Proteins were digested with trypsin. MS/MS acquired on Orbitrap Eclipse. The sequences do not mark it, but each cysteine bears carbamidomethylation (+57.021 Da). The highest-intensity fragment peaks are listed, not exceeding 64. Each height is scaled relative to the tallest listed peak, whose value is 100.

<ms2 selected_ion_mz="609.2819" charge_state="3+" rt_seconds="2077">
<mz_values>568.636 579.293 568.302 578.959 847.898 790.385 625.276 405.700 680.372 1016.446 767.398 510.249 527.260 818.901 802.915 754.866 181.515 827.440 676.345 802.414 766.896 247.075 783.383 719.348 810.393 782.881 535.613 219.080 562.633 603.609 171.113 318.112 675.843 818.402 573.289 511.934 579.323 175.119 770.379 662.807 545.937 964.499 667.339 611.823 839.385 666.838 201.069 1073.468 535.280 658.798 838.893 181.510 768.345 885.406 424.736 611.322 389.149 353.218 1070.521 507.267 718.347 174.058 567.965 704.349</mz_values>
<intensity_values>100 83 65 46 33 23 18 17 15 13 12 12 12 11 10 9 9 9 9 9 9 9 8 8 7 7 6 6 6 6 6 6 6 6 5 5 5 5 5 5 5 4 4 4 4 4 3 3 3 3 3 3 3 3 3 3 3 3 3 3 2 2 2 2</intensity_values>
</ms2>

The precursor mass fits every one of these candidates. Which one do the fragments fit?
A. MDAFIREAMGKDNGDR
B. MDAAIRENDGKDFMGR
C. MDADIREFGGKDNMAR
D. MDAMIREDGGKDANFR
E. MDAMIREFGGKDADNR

Answer: B (MDAAIRENDGKDFMGR).

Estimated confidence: high, 99%
Explained peaks:
175.119: y1
510.249: y4
625.276: y5
810.393: y7
405.700: y7²⁺
662.807: y11²⁺
719.348: y12²⁺
754.866: y13²⁺
790.385: y14²⁺
527.260: y14³⁺
847.898: y15²⁺
247.075: b2
318.112: b3
389.149: b4
1016.446: b9
1073.468: b10
658.798: b12²⁺
838.893: y15-H2O²⁺
839.385: y15-NH3²⁺
219.080: a2
603.609: precursor-NH3³⁺